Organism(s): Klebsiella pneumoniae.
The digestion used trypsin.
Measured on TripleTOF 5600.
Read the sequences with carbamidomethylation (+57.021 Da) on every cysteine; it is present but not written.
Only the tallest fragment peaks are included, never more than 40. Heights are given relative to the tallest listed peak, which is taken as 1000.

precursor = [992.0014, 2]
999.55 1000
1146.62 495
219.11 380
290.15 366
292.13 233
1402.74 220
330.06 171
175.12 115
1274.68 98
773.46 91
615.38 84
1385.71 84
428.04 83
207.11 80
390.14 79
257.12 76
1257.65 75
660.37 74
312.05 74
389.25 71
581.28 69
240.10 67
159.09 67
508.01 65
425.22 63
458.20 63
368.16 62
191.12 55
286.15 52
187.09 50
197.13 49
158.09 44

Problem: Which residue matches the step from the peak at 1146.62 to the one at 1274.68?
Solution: The separation is 128.06, consistent with glutamine (Q) at residue mass 128.06.

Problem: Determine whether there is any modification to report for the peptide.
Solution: No, none.

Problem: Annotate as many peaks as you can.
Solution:
ion	m/z
y9	999.55
y10	1146.62
b2	219.11
b3	290.15
internal YQ	292.13
y12	1402.74
y1	175.12
y11	1274.68
y7	773.46
y12-NH3	1385.71
internal QQ	257.12
y11-NH3	1257.65
y6	660.37
y3	389.25
b5	581.28
a2	191.12
y1-NH3	158.09

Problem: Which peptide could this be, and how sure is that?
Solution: FAAYQQQFPELAAELTR, probability 99%

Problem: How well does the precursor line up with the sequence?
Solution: The calculated m/z is 992.0022, so the error is -0.8 ppm.

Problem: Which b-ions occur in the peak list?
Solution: b2, b3 and b5.